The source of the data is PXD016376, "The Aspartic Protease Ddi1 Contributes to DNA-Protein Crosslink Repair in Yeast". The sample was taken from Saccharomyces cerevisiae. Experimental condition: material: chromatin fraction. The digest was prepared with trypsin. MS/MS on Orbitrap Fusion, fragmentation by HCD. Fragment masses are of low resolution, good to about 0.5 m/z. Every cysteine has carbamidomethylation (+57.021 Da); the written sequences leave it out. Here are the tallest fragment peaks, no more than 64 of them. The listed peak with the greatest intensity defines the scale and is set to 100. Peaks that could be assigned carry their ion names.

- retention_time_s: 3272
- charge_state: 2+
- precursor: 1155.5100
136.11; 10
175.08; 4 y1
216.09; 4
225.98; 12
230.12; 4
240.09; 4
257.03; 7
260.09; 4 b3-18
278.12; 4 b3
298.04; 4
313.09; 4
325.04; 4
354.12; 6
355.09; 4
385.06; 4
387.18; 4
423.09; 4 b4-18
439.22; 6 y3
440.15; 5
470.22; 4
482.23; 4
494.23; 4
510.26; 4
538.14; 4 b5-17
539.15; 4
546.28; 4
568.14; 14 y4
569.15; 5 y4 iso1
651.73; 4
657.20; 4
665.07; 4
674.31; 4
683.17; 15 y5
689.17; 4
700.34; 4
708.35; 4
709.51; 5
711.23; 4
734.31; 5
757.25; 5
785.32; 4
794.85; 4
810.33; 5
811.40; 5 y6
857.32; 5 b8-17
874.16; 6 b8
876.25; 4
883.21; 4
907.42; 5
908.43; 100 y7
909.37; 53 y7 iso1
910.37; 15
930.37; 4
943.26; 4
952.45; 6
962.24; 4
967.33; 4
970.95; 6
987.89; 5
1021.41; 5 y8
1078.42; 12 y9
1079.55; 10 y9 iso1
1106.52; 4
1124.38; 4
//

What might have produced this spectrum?
1. YGGYNTAM(+15.99)NPFGIPQDEYTR (prob. 99%)

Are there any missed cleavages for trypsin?
No missed sites.

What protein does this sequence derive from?
DNA damage-inducible protein 1 (DDI1, P40087), residues 141 to 160.

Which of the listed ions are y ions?
y1, y3, y4, y5, y6, y7, y8 and y9.

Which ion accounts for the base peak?
The peak at m/z 908.43 is y7: the last 7 residues (PQDEYTR), charge 1+.